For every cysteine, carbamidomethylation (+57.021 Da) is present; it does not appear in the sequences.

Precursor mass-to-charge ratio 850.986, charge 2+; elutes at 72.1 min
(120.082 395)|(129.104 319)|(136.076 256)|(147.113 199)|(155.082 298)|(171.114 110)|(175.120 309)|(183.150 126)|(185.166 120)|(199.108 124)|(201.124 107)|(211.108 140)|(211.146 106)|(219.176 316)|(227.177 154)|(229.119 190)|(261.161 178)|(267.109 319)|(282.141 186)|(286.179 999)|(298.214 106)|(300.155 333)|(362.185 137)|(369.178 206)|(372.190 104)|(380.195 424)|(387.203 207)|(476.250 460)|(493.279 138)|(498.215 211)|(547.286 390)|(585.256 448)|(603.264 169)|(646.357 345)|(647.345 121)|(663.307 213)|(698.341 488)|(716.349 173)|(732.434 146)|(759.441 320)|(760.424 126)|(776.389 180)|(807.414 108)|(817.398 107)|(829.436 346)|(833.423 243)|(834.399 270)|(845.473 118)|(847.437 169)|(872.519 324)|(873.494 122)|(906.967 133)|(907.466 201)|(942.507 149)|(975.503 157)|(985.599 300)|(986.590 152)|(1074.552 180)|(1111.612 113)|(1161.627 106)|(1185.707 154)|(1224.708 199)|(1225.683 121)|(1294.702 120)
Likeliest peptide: (fo)-VTASESLLLLVASQNK (probable, 90%)
Modified residues: formylation on the N-terminus | Molecular formula: C74H129N19O26 | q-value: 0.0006 | Measured neutral mass: 1699.957 Da
Assignments:
- y1-H2O, 129.10
- y1, 147.11
- VA internal, 171.11
- a2, 201.12
- b2-H2O, 211.11
- LL internal, 227.18
- b2, 229.12
- y2, 261.16
- b3-H2O, 282.14
- b3, 300.16
- b4-H2O, 369.18
- y3-NH3, 372.19
- y4, 476.25
- b5-H2O, 498.22
- y5, 547.29
- b6-H2O, 585.26
- b6, 603.26
- y6, 646.36
- b7-H2O, 698.34
- b7, 716.35
- y7, 759.44
- b8, 829.44
- y8, 872.52
- b9, 942.51
- y9, 985.60
- y11, 1185.71
- b12, 1225.68
- b13-H2O, 1294.70

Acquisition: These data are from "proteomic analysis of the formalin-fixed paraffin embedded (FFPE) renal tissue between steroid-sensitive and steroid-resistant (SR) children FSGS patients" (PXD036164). In terms of species, the sample is from Homo sapiens. Conditions of this sample: material: kidney biopsy, formalin-fixed paraffin-embedded; clinical group: focal segmental glomerulosclerosis (children). Digest: trypsin. Measured on Q Exactive HF (HCD).